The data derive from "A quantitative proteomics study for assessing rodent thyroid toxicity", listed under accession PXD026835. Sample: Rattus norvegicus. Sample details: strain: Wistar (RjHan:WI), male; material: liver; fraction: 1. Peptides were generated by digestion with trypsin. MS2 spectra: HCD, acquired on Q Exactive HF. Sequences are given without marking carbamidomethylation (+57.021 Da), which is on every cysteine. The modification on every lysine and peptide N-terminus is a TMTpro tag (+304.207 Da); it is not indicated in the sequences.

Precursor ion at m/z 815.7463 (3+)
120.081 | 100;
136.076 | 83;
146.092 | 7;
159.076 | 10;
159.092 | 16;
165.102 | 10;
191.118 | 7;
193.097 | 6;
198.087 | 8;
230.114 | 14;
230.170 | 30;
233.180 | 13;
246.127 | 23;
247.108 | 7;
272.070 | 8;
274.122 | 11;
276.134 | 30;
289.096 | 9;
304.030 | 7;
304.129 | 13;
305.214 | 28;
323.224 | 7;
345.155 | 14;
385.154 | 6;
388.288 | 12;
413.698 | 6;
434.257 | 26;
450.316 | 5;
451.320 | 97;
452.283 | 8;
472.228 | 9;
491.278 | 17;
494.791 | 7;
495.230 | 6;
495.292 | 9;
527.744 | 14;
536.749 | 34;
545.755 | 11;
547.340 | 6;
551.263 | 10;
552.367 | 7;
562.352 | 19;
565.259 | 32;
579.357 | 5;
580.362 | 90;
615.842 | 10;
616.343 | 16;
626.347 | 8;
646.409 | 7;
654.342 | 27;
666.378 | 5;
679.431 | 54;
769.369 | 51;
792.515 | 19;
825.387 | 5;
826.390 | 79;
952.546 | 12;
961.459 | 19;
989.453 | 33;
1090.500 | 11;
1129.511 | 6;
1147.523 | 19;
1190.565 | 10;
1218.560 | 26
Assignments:
y1: 451.320
y2: 580.362
y3: 679.431
y4: 792.515
y5: 952.546
b1: 434.257
b2: 491.278
b3: 654.342
b4: 769.369
b5: 826.390
b6: 989.453
b7: 1090.500
b8: 1147.523
b9: 1218.560
y2-H2O: 562.352
b8-H2O: 1129.511
a3: 626.347
a6: 961.459
a9: 1190.565
TG internal: 159.076
TGA internal: 230.114
CL-CO internal: 246.127
CL internal: 274.122
FQ internal: 276.134
QC internal: 289.096
imm(F): 120.081
imm(Y): 136.076
tag ion: 305.214
First choice: EGYN(+0.98)GYTGAFQCLVEK - confident, 99%
Modifications: deamidation on N4
Formula: C97[13C]14H167N21[15N]4O34S
Explained intensity: 71%
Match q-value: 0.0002